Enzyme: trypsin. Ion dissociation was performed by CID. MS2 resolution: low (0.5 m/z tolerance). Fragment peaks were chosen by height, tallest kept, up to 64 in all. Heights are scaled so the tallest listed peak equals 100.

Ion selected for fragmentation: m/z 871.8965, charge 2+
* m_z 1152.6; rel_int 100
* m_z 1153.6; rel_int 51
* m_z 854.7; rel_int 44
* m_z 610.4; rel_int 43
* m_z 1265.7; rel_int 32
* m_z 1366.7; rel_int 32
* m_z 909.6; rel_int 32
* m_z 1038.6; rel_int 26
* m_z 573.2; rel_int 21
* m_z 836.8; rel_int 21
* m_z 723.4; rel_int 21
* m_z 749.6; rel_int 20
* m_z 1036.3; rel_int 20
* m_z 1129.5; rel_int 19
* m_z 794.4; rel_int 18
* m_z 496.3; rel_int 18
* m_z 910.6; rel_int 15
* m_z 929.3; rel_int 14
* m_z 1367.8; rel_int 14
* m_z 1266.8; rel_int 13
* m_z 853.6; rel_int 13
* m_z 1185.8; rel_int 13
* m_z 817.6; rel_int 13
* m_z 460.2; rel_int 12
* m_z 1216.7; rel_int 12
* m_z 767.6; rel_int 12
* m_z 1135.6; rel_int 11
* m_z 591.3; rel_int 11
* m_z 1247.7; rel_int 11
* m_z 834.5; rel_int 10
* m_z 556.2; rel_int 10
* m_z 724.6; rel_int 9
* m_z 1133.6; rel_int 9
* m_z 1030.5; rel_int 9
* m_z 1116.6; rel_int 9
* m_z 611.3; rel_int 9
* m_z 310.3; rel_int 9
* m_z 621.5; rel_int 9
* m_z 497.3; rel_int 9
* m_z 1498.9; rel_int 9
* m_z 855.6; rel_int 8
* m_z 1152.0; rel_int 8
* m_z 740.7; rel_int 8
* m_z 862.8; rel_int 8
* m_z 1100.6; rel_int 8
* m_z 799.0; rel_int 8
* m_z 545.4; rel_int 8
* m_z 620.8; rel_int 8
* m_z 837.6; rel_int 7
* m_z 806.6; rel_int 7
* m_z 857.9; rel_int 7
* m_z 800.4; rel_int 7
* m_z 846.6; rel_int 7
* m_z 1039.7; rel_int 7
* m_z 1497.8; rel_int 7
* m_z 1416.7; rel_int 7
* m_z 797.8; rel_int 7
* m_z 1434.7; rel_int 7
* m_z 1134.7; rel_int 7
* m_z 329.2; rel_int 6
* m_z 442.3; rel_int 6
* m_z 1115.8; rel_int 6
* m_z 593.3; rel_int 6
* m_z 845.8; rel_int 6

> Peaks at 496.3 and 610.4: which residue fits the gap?
The interval measures 114.1 and matches asparagine (N), residue mass 114.0.

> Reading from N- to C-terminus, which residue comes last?
It is lysine (K).

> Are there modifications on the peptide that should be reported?
None to report.

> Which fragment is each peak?
310.3: y2
460.2: b4-H2O
496.3: y3
573.2: b5-H2O
591.3: b5
593.3: y4-NH3
610.4: y4
611.3: y4 13C
723.4: y5
724.6: y5 13C
749.6: y12²⁺
794.4: y6
834.5: b7
909.6: y7
910.6: y7 13C
1038.6: y8
1039.7: y8 13C
1116.6: b10-NH3
1133.6: b10
1135.6: y9-NH3
1152.6: y9
1153.6: y9 13C
1247.7: b11 or y10-H2O
1265.7: y10
1266.8: y10 13C
1366.7: y11
1367.8: y11 13C
1416.7: b12-NH3
1497.8: y12

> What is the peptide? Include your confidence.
{"MNMTINEDALNWYK": 0.99}